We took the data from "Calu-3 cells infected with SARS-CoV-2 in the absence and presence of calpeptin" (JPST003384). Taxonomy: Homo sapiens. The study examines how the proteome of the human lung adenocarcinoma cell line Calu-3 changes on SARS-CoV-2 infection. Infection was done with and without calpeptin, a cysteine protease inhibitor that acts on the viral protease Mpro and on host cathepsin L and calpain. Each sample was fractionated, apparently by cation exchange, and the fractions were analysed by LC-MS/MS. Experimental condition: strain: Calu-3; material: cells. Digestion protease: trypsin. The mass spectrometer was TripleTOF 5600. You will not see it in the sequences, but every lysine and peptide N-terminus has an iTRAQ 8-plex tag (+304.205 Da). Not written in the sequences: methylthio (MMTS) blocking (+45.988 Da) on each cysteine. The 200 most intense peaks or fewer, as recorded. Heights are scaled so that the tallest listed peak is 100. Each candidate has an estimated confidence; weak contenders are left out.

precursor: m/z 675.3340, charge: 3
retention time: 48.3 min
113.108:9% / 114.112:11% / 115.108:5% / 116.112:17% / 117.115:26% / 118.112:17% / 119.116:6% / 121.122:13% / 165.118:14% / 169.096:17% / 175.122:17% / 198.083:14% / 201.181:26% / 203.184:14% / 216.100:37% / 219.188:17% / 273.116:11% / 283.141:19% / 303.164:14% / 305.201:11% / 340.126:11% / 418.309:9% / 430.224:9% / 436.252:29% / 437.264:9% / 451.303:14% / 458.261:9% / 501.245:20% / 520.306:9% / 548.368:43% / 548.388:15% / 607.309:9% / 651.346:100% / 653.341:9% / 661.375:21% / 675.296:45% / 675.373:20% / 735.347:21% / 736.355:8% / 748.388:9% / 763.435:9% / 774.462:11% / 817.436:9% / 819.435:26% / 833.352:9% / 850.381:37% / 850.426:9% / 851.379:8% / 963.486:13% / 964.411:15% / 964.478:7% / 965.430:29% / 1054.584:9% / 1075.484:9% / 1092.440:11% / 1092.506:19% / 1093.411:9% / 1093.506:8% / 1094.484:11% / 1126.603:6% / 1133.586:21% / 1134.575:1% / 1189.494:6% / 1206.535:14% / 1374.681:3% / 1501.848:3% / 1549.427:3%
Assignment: MTNPAIQNDFSYYR, secure, 99%
Theoretical neutral mass: 2022.9776 Da
Precursor error: +1.3 ppm
Bond coverage: 9 of 13
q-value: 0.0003
Organism: Homo sapiens
Order taken from the database: T2-N3, I6-Q7, F10-S11
Annotation: 175.12 [y1 +R] | 501.25 [y3 +YY] | 735.35 [y5 +FS] | 850.38 [y6 +D] | 964.41 [y7 +N] | 436.25 [b1 +M] | 651.35 [b3 +TN] | 748.39 [b4 +P] | 819.44 [b5 +A] | 833.35 [y6-NH3] | 283.14 [internal NPA] | 113.11 [reporter] | 114.11 [reporter] | 115.11 [reporter] | 116.11 [reporter] | 117.12 [reporter] | 118.11 [reporter] | 119.12 [reporter] | 121.12 [reporter] | 736.36 [y5 iso1] | 851.38 [y6 iso1]